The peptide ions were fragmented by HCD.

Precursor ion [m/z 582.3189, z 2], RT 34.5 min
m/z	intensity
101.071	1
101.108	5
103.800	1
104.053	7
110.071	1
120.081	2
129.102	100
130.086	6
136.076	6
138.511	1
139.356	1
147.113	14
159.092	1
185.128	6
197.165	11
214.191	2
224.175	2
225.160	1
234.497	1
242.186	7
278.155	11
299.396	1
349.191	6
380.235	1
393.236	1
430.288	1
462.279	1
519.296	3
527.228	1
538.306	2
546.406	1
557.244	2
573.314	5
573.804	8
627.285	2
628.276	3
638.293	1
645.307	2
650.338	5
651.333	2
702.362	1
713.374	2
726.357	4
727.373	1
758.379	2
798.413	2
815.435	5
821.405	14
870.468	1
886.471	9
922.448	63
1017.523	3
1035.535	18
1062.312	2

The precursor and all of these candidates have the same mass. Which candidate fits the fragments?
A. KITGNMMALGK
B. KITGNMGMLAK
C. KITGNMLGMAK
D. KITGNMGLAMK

Best fit: D

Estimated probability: 99%
Annotated peaks: a(1) 101.108 | imm. M 104.053 | y(1)-H2O 129.102 | y(1)-NH3 130.086 | y(1) 147.113 | int. LA 185.128 | a(2) 214.191 | b(2)-H2O 224.175 | b(2)-NH3 225.160 | b(2) 242.186 | y(2) 278.155 | y(3) 349.191 | y(4) 462.279 | y(5) 519.296 | precursor-H2O++ 573.314 | precursor-NH3++ 573.804 | y(6) 650.338 | b(7) 702.362 | b(8)-NH3 798.413 | y(8) 821.405 | y(9) 922.448 | b(10) 1017.523 | y(10) 1035.535